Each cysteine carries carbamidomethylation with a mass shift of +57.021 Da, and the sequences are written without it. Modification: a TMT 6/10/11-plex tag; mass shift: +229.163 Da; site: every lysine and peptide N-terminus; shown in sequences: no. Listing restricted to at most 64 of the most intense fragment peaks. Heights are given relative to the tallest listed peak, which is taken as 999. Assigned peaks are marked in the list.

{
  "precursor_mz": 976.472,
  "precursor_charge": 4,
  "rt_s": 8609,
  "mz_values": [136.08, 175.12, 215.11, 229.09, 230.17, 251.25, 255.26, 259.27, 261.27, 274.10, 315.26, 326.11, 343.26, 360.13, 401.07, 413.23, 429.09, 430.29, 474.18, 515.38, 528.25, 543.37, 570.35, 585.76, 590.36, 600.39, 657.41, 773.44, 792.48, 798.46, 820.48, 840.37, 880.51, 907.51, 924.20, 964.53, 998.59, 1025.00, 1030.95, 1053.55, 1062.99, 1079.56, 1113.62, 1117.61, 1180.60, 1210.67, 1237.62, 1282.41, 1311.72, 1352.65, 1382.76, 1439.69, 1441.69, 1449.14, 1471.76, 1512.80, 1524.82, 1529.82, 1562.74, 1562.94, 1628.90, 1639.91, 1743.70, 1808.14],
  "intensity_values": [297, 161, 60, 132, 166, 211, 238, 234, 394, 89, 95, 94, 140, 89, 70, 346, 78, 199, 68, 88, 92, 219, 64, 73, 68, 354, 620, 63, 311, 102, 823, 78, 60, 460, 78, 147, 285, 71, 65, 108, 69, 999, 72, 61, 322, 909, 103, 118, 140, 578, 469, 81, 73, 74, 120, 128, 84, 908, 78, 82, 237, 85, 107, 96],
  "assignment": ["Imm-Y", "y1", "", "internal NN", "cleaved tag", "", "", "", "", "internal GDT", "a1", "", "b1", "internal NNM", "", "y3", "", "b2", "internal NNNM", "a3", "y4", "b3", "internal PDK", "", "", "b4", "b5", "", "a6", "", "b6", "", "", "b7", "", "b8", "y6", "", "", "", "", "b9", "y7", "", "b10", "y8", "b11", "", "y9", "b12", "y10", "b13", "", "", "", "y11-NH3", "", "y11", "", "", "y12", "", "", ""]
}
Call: LSIGGYSGDTGDSM[Oxidation]SQNNNMVFATPDKLDTHR - tentative; LSIGGYSGDTGDSMSQNNNM[Oxidation]VFATPDKLDTHR - tentative
Precursor neutral mass: 3901.859 Da

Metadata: The specimen is from Mytilus galloprovincialis. Conditions of this sample: run type: fraction series; material: gills; mixed conditions: control, solvent control (acetone) and TDCPP 10 µg/L at 7 and 28 days; extract: high pH reversed-phase peptide fraction; fraction: fraction 5. The proteins underwent trypsin digestion. Spectra from LTQ Orbitrap Elite.